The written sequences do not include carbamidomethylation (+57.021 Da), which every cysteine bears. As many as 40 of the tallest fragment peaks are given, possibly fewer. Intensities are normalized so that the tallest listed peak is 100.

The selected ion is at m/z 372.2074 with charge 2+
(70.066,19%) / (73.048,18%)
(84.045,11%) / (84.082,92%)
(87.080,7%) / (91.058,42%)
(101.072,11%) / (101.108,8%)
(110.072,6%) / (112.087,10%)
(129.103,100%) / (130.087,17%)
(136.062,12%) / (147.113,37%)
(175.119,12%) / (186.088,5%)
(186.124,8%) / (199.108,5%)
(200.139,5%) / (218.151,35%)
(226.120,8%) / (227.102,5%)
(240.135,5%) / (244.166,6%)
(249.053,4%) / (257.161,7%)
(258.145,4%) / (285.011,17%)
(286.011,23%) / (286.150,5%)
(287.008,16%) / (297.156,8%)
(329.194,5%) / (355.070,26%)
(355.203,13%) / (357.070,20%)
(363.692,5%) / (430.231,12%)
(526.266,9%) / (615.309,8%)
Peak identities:
P immonium: 70.066
Q-NH3 immonium: 84.045
K-NH3 immonium: 84.082
Q immonium: 101.072
a1: 101.108
y1-H2O: 129.103
y1-NH3: 130.087
y1: 147.113
b2: 186.124
y2-H2O: 200.139
y2: 218.151
b3-NH3: 297.156
p-NH3 2+: 363.692
y4: 430.231
b5: 526.266
y6: 615.309
Top hit: KGQPDAK
Confidence: 0.99
Runners-up: n/a
Elemental formula: C31H54N10O11 | Theoretical neutral mass: 742.3974 Da | Explained intensity: 58% | Bond coverage: 5 of 6 | Protein: Peptidyl-prolyl cis-trans isomerase FKBP3 (FKBP3, Q00688) | Residues: 201-207 | Protein's organism: Homo sapiens

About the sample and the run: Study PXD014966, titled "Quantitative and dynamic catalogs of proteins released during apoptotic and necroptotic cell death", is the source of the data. This one is from Homo sapiens. Sample details: time: 3 h; method: label-free. Proteolysis was carried out with trypsin. The peptide ions were fragmented by HCD.